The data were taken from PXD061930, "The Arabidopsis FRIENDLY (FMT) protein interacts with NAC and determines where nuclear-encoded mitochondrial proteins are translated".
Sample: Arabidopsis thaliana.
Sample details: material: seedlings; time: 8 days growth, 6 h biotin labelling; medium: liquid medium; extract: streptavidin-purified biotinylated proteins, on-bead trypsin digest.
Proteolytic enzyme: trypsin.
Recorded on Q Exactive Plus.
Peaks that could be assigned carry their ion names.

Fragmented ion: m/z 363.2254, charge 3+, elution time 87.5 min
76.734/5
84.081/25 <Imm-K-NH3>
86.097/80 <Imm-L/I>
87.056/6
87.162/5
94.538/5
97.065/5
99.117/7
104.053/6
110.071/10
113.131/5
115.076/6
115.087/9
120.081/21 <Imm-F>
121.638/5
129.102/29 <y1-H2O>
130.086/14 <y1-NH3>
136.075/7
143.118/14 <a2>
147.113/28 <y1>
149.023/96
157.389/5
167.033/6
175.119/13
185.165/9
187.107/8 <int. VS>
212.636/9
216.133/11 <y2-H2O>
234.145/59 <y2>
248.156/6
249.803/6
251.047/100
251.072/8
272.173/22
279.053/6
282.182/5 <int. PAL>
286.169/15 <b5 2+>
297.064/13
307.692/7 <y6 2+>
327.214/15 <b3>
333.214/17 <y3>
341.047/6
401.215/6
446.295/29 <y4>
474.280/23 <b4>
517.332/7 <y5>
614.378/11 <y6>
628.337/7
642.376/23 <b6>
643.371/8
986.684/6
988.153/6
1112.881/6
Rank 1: GIRFPALVSK (0.99)
Modifications: none
Elemental formula: C51H86N14O12
Calculated monoisotopic mass: 1086.6550 Da
Share of listed intensity explained: 51%
Cleavages seen: 7 of 9